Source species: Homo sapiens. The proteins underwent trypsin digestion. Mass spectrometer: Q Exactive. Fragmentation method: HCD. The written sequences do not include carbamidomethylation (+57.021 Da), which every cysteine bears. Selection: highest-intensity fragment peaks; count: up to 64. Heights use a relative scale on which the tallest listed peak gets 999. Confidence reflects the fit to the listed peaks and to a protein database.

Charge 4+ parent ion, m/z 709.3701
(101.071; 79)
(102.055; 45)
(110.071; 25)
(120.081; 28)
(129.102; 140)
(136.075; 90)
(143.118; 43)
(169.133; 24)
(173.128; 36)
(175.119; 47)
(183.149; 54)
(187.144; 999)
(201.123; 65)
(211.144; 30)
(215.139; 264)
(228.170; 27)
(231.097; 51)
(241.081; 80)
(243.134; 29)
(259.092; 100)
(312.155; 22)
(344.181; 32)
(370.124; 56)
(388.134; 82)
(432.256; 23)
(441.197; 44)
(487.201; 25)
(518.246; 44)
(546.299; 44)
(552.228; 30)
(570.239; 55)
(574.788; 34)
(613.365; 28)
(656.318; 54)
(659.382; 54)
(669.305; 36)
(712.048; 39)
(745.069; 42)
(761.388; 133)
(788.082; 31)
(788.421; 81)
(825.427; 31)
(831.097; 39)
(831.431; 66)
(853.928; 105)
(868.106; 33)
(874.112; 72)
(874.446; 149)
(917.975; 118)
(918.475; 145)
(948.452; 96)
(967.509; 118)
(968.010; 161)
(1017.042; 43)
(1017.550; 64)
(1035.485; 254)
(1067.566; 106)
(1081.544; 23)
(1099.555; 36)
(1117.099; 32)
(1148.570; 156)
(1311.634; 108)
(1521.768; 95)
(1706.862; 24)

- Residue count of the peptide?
  The peptide has 24 residues.

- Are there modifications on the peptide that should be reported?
  No, none to report.

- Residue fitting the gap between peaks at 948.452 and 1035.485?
  The spacing comes out at 87.033. That corresponds to serine (S), residue mass 87.032.

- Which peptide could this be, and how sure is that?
  TLEEEVTVVKGQPLYLSCELNKER (near certain, 99%)

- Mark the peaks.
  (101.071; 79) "immonium Q"
(102.055; 45) "immonium E"
(110.071; 25) "?"
(120.081; 28) "?"
(129.102; 140) "?"
(136.075; 90) "immonium Y"
(143.118; 43) "?"
(169.133; 24) "?"
(173.128; 36) "VT-CO internal"
(175.119; 47) "y1"
(183.149; 54) "PL-CO internal"
(187.144; 999) "a2"
(201.123; 65) "VT internal"
(211.144; 30) "PL internal"
(215.139; 264) "b2"
(228.170; 27) "VK internal"
(231.097; 51) "EE-CO internal"
(241.081; 80) "EE-H2O internal"
(243.134; 29) "LE internal"
(259.092; 100) "EE internal"
(312.155; 22) "?"
(344.181; 32) "b3"
(370.124; 56) "EEE-H2O internal"
(388.134; 82) "EEE internal"
(432.256; 23) "y3"
(441.197; 44) "?"
(487.201; 25) "EEEV internal"
(518.246; 44) "y8(2+)"
(546.299; 44) "y4"
(552.228; 30) "?"
(570.239; 55) "?"
(574.788; 34) "y9(2+)"
(613.365; 28) "?"
(656.318; 54) "y10(2+)"
(659.382; 54) "y5"
(669.305; 36) "?"
(712.048; 39) "y18(3+)"
(745.069; 42) "y19(3+)"
(761.388; 133) "y12(2+)"
(788.082; 31) "y20(3+)"
(788.421; 81) "y6"
(825.427; 31) "?"
(831.097; 39) "y21(3+)"
(831.431; 66) "y21(3+)+i"
(853.928; 105) "y14(2+)"
(868.106; 33) "?"
(874.112; 72) "y22(3+)"
(874.446; 149) "y22(3+)+i"
(917.975; 118) "y15(2+)"
(918.475; 145) "y15(2+)+i"
(948.452; 96) "y7"
(967.509; 118) "y16(2+)"
(968.010; 161) "y16(2+)+i"
(1017.042; 43) "y17(2+)"
(1017.550; 64) "y17(2+)+i"
(1035.485; 254) "y8"
(1067.566; 106) "y18(2+)"
(1081.544; 23) "?"
(1099.555; 36) "?"
(1117.099; 32) "y19(2+)"
(1148.570; 156) "y9"
(1311.634; 108) "y10"
(1521.768; 95) "y12"
(1706.862; 24) "y14"

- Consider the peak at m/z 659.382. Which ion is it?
  m/z 659.382 is assigned as y5, that is, the last 5 residues (LNKER), charge 1+.